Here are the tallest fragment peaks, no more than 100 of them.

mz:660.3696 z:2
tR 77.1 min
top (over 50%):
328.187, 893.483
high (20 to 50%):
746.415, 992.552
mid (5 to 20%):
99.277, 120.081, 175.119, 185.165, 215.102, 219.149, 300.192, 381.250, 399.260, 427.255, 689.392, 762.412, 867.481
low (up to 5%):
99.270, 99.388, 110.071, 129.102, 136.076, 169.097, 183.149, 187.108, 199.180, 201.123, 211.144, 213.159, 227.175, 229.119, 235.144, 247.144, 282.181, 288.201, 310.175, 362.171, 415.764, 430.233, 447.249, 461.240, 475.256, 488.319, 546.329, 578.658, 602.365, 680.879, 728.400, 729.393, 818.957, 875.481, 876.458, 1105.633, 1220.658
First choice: VDLVFGSNSILR [0.99]
Mods: none | Formula: C59H98N16O18 | Theoretical neutral mass: 1318.7245 Da | Share of listed intensity explained: 85% | Bonds covered: 10 of 11 | Protein match: Catalase-peroxidase (katG, A1B4Z0) | Location: 678-689 | Organism: Paracoccus denitrificans | Measured neutral mass: 1318.725 Da
Ions assigned:
120.081  imm F
175.119  y1
185.165  internal-LV-CO
187.108  a2
199.180  internal-IL-CO
201.123  internal-SI
213.159  internal-LV
215.102  b2
219.149  internal-VF-CO
227.175  internal-IL
229.119  internal-DL
247.144  internal-VF
288.201  y2
300.192  a3
310.175  b3-H2O
328.187  b3
399.260  a4
427.255  b4
447.249  y8 2+
475.256  internal-DLVF
488.319  y4
602.365  y5
689.392  y6
728.400  y7-H2O
729.393  y7-NH3
746.415  y7
875.481  y8-H2O
876.458  y8-NH3
893.483  y8
992.552  y9
1105.633  y10
1220.658  y11

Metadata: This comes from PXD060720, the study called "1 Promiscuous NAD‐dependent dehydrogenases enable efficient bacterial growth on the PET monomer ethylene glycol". Organism: Paracoccus denitrificans SD1. The sample: material: cells. Digestion enzyme: trypsin. Precursors were fragmented using HCD; instrument: Orbitrap Exploris 480.